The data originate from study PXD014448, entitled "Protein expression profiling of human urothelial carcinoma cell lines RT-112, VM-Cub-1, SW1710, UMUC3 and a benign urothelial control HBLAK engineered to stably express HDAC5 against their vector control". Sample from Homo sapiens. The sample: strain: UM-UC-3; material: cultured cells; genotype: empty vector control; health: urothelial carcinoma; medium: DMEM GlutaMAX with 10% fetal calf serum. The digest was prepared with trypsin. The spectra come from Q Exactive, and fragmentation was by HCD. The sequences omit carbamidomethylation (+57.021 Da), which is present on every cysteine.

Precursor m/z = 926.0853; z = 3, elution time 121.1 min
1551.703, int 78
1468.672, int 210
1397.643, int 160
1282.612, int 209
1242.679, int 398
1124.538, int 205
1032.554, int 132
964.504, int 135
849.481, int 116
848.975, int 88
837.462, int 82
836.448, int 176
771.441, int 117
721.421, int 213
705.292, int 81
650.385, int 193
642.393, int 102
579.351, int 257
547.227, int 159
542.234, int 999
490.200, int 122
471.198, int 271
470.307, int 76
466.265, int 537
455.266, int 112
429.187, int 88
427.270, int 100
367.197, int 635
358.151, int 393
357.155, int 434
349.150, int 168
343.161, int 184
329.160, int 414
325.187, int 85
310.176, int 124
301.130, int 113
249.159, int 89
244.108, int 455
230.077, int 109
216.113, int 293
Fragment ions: 310.18 = y2; 367.20 = y3; 466.27 = y4; 579.35 = y5; 650.39 = y6; 721.42 = y7; 836.45 = y8; 964.50 = y9; 1124.54 = y10; 1282.61 = y12; 1397.64 = y13; 1468.67 = y14; 358.15 = b3; 1551.70 = y15-CH4SO; 343.16 = internal IDN; 349.15 = internal NAY; 429.19 = internal GWNA
Proposed peptide: [+43.0058]-AGWNAYIDNLM[+15.9949]ADGTCQDAAIVGYK (low, 55%) or other (low, 45%)
Precursor neutral mass: 2775.234 Da